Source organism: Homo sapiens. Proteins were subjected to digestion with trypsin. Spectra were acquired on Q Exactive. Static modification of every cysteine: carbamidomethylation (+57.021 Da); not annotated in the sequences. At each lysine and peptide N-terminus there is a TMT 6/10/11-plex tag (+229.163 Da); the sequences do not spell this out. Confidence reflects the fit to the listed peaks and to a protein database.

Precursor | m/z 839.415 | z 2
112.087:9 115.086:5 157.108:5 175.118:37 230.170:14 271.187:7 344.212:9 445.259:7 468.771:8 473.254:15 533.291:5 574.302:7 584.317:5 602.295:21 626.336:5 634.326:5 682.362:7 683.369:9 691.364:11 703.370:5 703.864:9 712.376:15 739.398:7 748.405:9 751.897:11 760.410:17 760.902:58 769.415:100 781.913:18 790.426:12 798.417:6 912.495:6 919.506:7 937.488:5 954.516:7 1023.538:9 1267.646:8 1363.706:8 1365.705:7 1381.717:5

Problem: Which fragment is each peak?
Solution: 112.087: immonium R-17; 157.108: y1-18; 175.118: y1; 230.170: tag ion; 344.212: b1; 445.259: a2; 473.254: b2; 574.302: a3; 602.295: b3; 626.336: y5-98; 703.370: b10-98^2; 790.426: precursor-98^2; 798.417: b5; 937.488: b6-17; 954.516: b6; 1023.538: b7-98

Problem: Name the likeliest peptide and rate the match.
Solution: NEEPVRS(ph)PERR
Est. probability: 0.99

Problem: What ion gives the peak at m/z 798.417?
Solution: The peak at m/z 798.417 comes from b5, that is, the first 5 residues (NEEPV), charge 1+.

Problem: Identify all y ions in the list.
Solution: y1.

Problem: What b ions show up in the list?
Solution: b1, b2, b3, b5 and b6.

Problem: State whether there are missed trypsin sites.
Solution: 2 altogether: after R6 and R10.